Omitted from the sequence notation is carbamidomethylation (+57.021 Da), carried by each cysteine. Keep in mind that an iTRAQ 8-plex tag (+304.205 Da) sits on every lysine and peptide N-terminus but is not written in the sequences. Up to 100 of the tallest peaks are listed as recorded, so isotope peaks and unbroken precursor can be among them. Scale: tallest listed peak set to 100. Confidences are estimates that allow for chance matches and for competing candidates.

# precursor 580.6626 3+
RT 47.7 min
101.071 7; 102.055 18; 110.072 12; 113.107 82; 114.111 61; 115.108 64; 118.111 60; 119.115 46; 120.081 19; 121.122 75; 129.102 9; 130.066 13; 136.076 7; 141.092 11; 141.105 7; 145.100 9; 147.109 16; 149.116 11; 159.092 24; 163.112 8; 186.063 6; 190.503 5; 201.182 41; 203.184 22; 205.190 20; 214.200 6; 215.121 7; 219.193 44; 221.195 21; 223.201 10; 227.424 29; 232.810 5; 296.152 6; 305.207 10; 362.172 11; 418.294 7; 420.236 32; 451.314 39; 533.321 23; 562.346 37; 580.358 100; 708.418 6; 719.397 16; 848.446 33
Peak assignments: Q immonium (101.071) | E immonium (102.055) | tag reporter (113.107) | tag reporter (114.111) | tag reporter (115.108) | tag reporter (118.111) | tag reporter (119.115) | tag reporter (121.122) | W immonium (159.092) | b(1) (420.236) | y(1) (451.314) | b(2) (533.321) | y(2)-NH3 (562.346) | y(3) (708.418) | b(3) (719.397) | b(4) (848.446)
Assignment: DLWELAEQK - 0.99
Calculated mass: 1738.9715 Da
Bonds covered: 6 of 8

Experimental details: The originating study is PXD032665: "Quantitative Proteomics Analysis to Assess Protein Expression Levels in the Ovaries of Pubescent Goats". The sample was prepared from Capra hircus. Sample details: strain: Anhui white goat; material: ovary; itraq mix: prepubertal and pubertal ovaries. The digesting enzyme was trypsin. Analysis was carried out on Q Exactive HF.